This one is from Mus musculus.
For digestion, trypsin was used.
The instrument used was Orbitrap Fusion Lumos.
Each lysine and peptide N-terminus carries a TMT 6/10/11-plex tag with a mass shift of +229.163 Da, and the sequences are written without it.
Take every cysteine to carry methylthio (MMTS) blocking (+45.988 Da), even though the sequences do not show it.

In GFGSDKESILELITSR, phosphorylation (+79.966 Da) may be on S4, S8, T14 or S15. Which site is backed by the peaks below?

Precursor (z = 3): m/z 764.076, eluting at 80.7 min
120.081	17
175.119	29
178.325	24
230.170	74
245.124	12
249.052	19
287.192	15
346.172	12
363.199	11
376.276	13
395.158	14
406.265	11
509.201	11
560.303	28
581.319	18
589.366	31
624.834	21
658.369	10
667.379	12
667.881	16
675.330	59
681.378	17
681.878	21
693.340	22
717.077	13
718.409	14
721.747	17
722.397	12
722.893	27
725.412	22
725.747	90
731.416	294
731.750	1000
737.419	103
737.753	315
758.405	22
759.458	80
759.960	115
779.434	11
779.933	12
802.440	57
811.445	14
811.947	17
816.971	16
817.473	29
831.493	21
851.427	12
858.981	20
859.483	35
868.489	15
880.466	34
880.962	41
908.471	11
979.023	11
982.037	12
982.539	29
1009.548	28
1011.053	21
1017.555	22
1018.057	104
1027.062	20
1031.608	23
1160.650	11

Supporting ion data: y11++ at 759.458, y12++ at 816.971 and y9 at 1031.608. Fit: S4, not S8. The ion evidence from y5 at 589.366, y11++ at 759.458 and y9 at 1031.608 matches a modified S4 and not a modification on T14. What is seen for y5 at 589.366, y11++ at 759.458 and y9 at 1031.608 fits S4 and does not fit S15. The location is S4: GFGS[Phospho]DKESILELITSR.

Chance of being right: 0.99
Labelled peaks:
mz,ion
120.081,F immonium
175.119,y1
230.170,whole tag
245.124,y2-NH3
287.192,b1
346.172,y3-NH3
363.199,y3
406.265,a2
560.303,b4-H3PO4
581.319,b7-H3PO4++
589.366,y5
624.834,b8-H3PO4++
675.330,b5-H3PO4
681.378,b9-H3PO4++
681.878,b9-H3PO4++ M+1
718.409,y6
731.416,p-H3PO4+++
758.405,p-NH3+++
759.458,y11++
759.960,y11++ M+1
802.440,b11-H3PO4++
816.971,y12++
817.473,y12++ M+1
831.493,y7
851.427,b11++
858.981,b12-H3PO4++
859.483,b12-H3PO4++ M+1
1031.608,y9
1160.650,y10